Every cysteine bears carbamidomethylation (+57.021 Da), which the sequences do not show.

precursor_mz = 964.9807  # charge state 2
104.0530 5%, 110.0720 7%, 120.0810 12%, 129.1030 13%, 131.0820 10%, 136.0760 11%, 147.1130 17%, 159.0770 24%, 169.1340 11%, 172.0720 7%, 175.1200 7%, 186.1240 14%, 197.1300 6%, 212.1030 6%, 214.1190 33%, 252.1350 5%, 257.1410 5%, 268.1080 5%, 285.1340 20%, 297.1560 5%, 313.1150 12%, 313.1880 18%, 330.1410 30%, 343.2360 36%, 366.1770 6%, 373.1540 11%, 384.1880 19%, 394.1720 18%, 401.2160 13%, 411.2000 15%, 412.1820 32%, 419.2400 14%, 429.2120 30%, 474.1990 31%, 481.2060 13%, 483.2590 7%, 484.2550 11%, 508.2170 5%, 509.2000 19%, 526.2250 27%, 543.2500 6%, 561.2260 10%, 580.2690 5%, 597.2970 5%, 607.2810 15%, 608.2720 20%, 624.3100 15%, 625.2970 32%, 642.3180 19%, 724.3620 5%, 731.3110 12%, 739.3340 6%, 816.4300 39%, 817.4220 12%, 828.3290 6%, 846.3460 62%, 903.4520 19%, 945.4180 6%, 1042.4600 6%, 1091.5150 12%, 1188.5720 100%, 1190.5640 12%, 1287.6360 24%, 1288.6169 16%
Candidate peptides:
* SAGNVNVVPGMSPNFDPVK (0.99)
PTMs: none | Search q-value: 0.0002 | Protein: Glycine rich protein (het-c, Q7RW88) | Residues: 393-411 | Taxon: Neurospora crassa | Neutral mass: 1927.947 Da
Fragment ions:
104.0530 5% imm(M), 110.0720 7% unassigned, 120.0810 12% imm(F), 129.1030 13% y1-H2O, 131.0820 10% a2, 136.0760 11% unassigned, 147.1130 17% y1, 159.0770 24% b2, 169.1340 11% internal-VP-CO, 172.0720 7% internal-GN, 175.1200 7% unassigned, 186.1240 14% internal-NV-CO, 197.1300 6% internal-VP, 212.1030 6% internal-PN, 214.1190 33% internal-NV, 252.1350 5% unassigned, 257.1410 5% unassigned, 268.1080 5% unassigned, 285.1340 20% unassigned, 297.1560 5% unassigned, 313.1150 12% b4-NH3, 313.1880 18% internal-VNV, 330.1410 30% b4, 343.2360 36% y3, 366.1770 6% unassigned, 373.1540 11% internal-PGMS, 384.1880 19% unassigned, 394.1720 18% unassigned, 401.2160 13% a5, 411.2000 15% b5-H2O, 412.1820 32% b5-NH3, 419.2400 14% unassigned, 429.2120 30% b5, 474.1990 31% internal-PNFD, 481.2060 13% unassigned, 483.2590 7% unassigned, 484.2550 11% unassigned, 508.2170 5% unassigned, 509.2000 19% unassigned, 526.2250 27% b6-NH3, 543.2500 6% b6, 561.2260 10% unassigned, 580.2690 5% unassigned, 597.2970 5% unassigned, 607.2810 15% unassigned, 608.2720 20% unassigned, 624.3100 15% b7-H2O, 625.2970 32% b7-NH3, 642.3180 19% b7, 724.3620 5% b8-NH3, 731.3110 12% unassigned, 739.3340 6% unassigned, 816.4300 39% y7, 817.4220 12% unassigned, 828.3290 6% unassigned, 846.3460 62% unassigned, 903.4520 19% y8, 945.4180 6% unassigned, 1042.4600 6% unassigned, 1091.5150 12% y10, 1188.5720 100% y11, 1190.5640 12% unassigned, 1287.6360 24% y12, 1288.6169 16% unassigned

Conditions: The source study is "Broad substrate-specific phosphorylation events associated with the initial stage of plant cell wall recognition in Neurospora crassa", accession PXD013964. In terms of species, the sample is from Neurospora crassa. Sample conditions: strain: FGSC 2489; genotype: wild type; medium: Vogel's salts, pre-grown on 2% sucrose; treatment: cellobiose; dose: 0.5%; time: 2 minute. The protein sample was treated with trypsin for digestion. The data come from Q Exactive.